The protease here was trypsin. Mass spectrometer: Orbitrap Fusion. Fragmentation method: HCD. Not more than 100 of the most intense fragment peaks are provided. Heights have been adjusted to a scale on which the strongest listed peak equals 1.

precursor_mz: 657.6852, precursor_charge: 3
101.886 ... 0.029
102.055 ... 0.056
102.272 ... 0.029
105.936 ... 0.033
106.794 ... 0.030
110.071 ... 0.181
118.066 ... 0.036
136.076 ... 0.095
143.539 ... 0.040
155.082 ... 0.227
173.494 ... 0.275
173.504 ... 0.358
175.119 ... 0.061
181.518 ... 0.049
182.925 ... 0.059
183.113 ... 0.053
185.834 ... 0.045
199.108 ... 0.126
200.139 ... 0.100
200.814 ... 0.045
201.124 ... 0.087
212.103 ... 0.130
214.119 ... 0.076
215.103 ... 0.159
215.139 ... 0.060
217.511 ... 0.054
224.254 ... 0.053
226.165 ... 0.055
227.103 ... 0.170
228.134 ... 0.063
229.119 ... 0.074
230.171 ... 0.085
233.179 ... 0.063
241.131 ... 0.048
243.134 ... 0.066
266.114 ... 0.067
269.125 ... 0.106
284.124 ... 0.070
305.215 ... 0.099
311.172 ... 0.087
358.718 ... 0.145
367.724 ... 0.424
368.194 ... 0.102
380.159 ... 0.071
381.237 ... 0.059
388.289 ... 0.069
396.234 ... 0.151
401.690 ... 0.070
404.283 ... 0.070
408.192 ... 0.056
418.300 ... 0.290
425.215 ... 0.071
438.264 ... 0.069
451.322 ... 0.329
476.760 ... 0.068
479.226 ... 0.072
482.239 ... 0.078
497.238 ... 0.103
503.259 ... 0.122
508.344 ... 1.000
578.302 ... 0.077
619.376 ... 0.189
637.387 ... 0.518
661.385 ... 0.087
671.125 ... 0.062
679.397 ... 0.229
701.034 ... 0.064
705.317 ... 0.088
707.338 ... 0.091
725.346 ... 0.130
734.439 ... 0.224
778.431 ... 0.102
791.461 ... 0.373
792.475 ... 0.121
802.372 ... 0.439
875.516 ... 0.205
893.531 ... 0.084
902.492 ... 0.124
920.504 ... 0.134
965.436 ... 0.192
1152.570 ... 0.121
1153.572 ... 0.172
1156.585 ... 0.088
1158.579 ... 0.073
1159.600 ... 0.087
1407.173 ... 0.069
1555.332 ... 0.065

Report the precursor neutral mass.
1970.034 Da. Working: subtract the proton mass 1.00728 from the m/z, then multiply by 3.

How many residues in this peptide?
It has 16 residues.

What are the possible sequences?
[TMTpro]-VTSSITIYPSDSSGPR (prob. 99%)

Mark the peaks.
- y8, 802.372
- b4, 679.397
- b6-H2O, 875.516
- y9, 965.436
- y14-NH3++, 725.346
- y5, 503.259
- b5, 792.475
- cleaved tag, 305.215
- Imm-Y, 136.076
- y7, 705.317
- b4-H2O, 661.385
- b6, 893.531
- y8++, 401.690
- b1, 404.283
- y1, 175.119

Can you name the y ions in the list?
y1, y5, y7, y8 and y9.

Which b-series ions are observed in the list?
b1, b4, b5 and b6.

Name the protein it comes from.
Leucine zipper protein 1 (Luzp1, Q8R4U7), residues 793 to 808; the same sequence is also encoded elsewhere (other genes: 1).

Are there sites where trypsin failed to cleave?
None present.